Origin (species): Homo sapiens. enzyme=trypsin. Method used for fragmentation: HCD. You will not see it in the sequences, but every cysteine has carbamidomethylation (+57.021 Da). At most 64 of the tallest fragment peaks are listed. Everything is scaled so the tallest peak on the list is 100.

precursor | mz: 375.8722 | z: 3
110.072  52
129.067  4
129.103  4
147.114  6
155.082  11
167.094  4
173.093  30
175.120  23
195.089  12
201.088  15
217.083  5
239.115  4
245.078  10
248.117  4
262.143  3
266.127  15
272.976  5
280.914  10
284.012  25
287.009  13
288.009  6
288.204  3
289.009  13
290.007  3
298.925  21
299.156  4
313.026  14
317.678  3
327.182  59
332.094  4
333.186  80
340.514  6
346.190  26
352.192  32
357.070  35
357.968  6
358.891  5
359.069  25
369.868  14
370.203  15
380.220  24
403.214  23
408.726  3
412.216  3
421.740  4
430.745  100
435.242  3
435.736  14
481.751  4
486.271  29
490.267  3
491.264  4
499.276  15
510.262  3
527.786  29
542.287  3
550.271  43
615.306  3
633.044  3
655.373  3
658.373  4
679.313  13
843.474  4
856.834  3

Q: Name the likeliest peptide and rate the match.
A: AGHTSLRPMR, 99%

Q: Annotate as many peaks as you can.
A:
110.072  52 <Imm-H>
129.067  4 <b2>
129.103  4 <none>
147.114  6 <none>
155.082  11 <none>
167.094  4 <none>
173.093  30 <none>
175.120  23 <y1>
195.089  12 <none>
201.088  15 <none>
217.083  5 <none>
239.115  4 <none>
245.078  10 <none>
248.117  4 <b3-H2O>
262.143  3 <none>
266.127  15 <b3>
272.976  5 <none>
280.914  10 <none>
284.012  25 <none>
287.009  13 <none>
288.009  6 <none>
288.204  3 <none>
289.009  13 <none>
290.007  3 <none>
298.925  21 <none>
299.156  4 <none>
313.026  14 <none>
317.678  3 <none>
327.182  59 <none>
332.094  4 <none>
333.186  80 <y8^3>
340.514  6 <none>
346.190  26 <none>
352.192  32 <y9^3>
357.070  35 <none>
357.968  6 <none>
358.891  5 <none>
359.069  25 <none>
369.868  14 <parent-H2O^3>
370.203  15 <parent-H2O^3 M+1>
380.220  24 <y6^2>
403.214  23 <y3>
408.726  3 <none>
412.216  3 <none>
421.740  4 <y7-H2O^2>
430.745  100 <y7^2>
435.242  3 <none>
435.736  14 <none>
481.751  4 <none>
486.271  29 <none>
490.267  3 <y8-H2O^2>
491.264  4 <none>
499.276  15 <y8^2>
510.262  3 <none>
527.786  29 <y9^2>
542.287  3 <y4-NH3>
550.271  43 <none>
615.306  3 <none>
633.044  3 <none>
655.373  3 <y5-NH3>
658.373  4 <none>
679.313  13 <none>
843.474  4 <none>
856.834  3 <none>